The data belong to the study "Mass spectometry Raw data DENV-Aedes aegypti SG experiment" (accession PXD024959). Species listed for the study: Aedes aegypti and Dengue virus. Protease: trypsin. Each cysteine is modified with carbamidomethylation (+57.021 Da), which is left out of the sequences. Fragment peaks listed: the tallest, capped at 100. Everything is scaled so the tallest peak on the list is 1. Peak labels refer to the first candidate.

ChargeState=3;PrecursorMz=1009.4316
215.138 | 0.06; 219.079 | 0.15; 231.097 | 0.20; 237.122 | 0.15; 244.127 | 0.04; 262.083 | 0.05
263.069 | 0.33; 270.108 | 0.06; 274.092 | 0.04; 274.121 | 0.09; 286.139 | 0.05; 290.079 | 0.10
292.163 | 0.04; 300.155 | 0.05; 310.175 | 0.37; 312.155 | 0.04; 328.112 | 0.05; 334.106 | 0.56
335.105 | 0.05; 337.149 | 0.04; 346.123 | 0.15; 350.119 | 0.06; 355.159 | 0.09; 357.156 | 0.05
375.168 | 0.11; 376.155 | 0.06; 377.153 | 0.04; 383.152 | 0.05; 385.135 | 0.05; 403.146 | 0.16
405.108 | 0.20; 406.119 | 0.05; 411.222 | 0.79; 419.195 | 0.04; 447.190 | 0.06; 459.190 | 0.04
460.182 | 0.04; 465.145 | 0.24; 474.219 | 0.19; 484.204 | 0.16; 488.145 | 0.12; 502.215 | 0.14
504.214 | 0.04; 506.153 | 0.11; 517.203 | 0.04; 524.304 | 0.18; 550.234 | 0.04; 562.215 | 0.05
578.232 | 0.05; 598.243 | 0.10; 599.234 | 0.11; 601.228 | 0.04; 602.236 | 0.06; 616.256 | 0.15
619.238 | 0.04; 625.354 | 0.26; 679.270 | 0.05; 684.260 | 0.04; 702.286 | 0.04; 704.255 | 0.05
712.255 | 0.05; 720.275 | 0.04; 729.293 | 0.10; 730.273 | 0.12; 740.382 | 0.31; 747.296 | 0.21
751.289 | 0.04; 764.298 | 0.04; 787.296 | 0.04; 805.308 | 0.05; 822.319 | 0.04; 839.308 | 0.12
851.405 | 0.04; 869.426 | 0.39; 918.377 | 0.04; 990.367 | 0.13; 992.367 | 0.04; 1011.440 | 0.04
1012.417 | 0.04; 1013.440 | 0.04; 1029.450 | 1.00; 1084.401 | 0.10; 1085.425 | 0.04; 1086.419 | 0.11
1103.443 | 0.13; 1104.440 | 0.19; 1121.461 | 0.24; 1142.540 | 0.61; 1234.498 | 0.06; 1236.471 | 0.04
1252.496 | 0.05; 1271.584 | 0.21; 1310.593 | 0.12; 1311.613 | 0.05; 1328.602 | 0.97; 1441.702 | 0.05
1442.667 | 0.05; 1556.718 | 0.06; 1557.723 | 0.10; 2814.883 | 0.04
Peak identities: 215.14: internal TL; 219.08: internal AM(+15.99); 231.10: b_2; 262.08: internal CT; 263.07: internal M(+15.99)D; 274.12: internal LC; 286.14: internal DLG; 290.08: internal CE; 292.16: y_2-H2O; 300.16: internal LGE; 310.18: y_2; 328.11: b_3-H2O; 334.11: internal AM(+15.99)D; 346.12: b_3; 350.12: internal MAM(+15.99); 357.16: internal CTL-H2O; 375.17: internal CTL; 376.16: internal M(+15.99)DL; 385.14: b_4-H2O; 403.15: b_4; 405.11: internal CED; 406.12: internal NMC; 411.22: y_3; 447.19: internal AM(+15.99)DL; 460.18: internal GELC; 465.15: internal MAM(+15.99)D; 474.22: a_5; 484.20: b_5-H2O; 502.22: b_5; 506.15: internal CEDT; 524.30: y_4; 598.24: b_6-H2O; 599.23: b_6-NH3; 616.26: b_6; 625.35: y_5; 729.29: b_7-H2O; 730.27: b_7-NH3; 740.38: y_6; 747.30: b_7; 851.41: y_7-H2O; 869.43: y_7; 990.37: b_9-H2O; 1011.44: y_8-H2O; 1012.42: y_8-NH3; 1029.45: y_8; 1103.44: b_10-H2O; 1104.44: b_10-NH3; 1121.46: b_10; 1142.54: y_9; 1234.50: b_11-H2O; 1252.50: b_11; 1271.58: y_10; 1310.59: y_11-H2O; 1328.60: y_11; 1441.70: y_12; 1556.72: y_13; 1557.72: y_13 M+1
Likeliest peptide: TEDGVNMCTLMAM(+15.99)DLGELCEDTITYK, probability 0.50; alternatively TEDGVNMCTLMAM(+15.99)DLGELCEDTLTYK, probability 0.50